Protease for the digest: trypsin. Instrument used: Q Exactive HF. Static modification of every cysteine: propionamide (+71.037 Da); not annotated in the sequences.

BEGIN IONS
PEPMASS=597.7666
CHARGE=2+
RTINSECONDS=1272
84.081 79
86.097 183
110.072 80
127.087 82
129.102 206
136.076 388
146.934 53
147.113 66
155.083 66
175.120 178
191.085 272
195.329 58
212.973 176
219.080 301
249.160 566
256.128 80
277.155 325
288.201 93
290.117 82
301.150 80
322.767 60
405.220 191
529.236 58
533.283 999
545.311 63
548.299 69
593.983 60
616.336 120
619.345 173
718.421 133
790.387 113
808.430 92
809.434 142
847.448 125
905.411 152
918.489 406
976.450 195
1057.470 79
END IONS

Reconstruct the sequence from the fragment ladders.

The neutral mass of the precursor (m/z 597.7666, 2+) is 1193.519 Da.

y series from the C-terminal end, starting value H2O + H+ (19.018):
y1 175.120: +156.102 = R
y2 288.201: +113.081 = L/I
y4 545.311: +257.110 = a mass that would fit A + W, or E + Q
y5 616.336: +71.025 = A
y6 790.387: +174.051 = C(+71.04)
y7 905.411: +115.024 = D
y8 976.450: +71.039 = A
Mass difference, last y ion to MH+: 218.08 = a mass that would fit A + M(+15.99), or M + S

Start at 1.007 (a proton) and follow the b series from the N-terminus:
b2 219.080: +218.073 = a mass that would fit A + M(+15.99), or M + S
b3 290.117: +71.037 = A

Result: [gap 218.073]ADCA[gap 257.110]LR, incomplete where a mass is shown. Any L could be I.

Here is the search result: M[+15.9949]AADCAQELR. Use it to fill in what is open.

218.073 = M[+15.9949]A (calculated 218.073)
257.110 = QE (calculated 257.101)
The whole peptide comes to 1193.517 Da, against 1193.519 measured.

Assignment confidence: 99%
Assigned peaks: imm L/I 86.097 | b2-CH4SO 155.083 | y1 175.120 | a2 191.085 | b2 219.080 | y2 288.201 | b3 290.117 | y4 545.311 | y5 616.336 | y6 790.387 | y7 905.411 | y8 976.450